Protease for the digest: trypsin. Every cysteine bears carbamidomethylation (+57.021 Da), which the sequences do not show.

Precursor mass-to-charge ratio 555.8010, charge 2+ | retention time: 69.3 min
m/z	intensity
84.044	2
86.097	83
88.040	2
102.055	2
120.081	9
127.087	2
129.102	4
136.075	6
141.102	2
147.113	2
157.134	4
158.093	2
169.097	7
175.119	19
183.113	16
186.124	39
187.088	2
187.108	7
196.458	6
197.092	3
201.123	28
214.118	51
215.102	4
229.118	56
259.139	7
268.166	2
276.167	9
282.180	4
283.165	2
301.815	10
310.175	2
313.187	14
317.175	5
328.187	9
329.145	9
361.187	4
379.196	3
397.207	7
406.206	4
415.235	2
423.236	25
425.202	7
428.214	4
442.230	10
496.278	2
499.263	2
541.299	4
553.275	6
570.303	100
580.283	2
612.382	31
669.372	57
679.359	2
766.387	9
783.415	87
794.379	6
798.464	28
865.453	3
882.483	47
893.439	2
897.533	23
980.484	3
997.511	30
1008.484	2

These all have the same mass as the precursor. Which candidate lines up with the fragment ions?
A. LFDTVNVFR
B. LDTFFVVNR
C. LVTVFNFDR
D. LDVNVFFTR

Candidate D, LDVNVFFTR. Matched b and y fragment ions: 3 for A, 5 for B, 3 for C and 13 for D.

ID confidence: 99%
Fragment matches: 86.10 -> immonium L/I, 88.04 -> immonium D, 120.08 -> immonium F, 158.09 -> y1-NH3, 175.12 -> y1, 186.12 -> internal-VN-CO, 187.11 -> internal-DV-CO, 201.12 -> a2, 214.12 -> internal-VN, 215.10 -> internal-DV, 229.12 -> b2, 259.14 -> y2-NH3, 276.17 -> y2, 310.18 -> b3-H2O, 313.19 -> internal-VNV, 328.19 -> b3, 329.15 -> internal-DVN, 361.19 -> internal-NVF, 406.21 -> y3-NH3, 423.24 -> y3, 425.20 -> b4-NH3, 428.21 -> internal-DVNV, 442.23 -> b4, 499.26 -> y8^2, 541.30 -> b5, 553.28 -> y4-NH3, 570.30 -> y4, 669.37 -> y5, 766.39 -> y6-NH3, 783.42 -> y6, 865.45 -> y7-NH3, 882.48 -> y7, 980.48 -> y8-NH3, 997.51 -> y8